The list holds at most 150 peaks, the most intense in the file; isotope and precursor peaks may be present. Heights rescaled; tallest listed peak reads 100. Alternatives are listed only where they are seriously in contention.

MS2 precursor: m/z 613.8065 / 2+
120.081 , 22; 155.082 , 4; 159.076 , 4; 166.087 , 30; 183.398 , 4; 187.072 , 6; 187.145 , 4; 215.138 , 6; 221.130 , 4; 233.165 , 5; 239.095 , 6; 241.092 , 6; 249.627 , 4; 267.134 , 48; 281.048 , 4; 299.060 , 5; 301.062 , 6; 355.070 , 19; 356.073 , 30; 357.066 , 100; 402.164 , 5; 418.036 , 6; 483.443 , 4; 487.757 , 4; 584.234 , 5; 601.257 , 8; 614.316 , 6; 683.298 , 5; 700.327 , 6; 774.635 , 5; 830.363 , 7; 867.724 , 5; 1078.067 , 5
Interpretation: DANTQAVFITF, 0.99
Mods: none; Formula: C56H83N13O18; Calculated mass: 1225.5979 Da; Cleavages seen: 6 of 10; Observed mass: 1225.598 Da; Cleavage: one end was not made by the enzyme; Stretches of unproven order: D1-A2, N3-T4, Q5-A6, F8-I9
Fragment assignments: 120.081 is immonium F | 159.076 is a(2) | 166.087 is y(1) | 187.072 is b(2) | 267.134 is y(2) | 402.164 is b(4) | 584.234 is b(6)-NH3 | 601.257 is b(6) | 683.298 is b(7)-NH3 | 700.327 is b(7) | 830.363 is b(8)-NH3

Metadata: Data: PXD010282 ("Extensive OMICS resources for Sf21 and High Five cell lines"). Species in the dataset: Spodoptera frugiperda and Trichoplusia ni. Sample conditions: strain: High Five; material: cells; extract: tryptic peptides, high pH reversed-phase prefractionated; method: MaxQuant Andromeda peak list, HCD FTMS. The sample was digested using trypsin. Charge deconvolution was applied to those fragments whose charge was readable.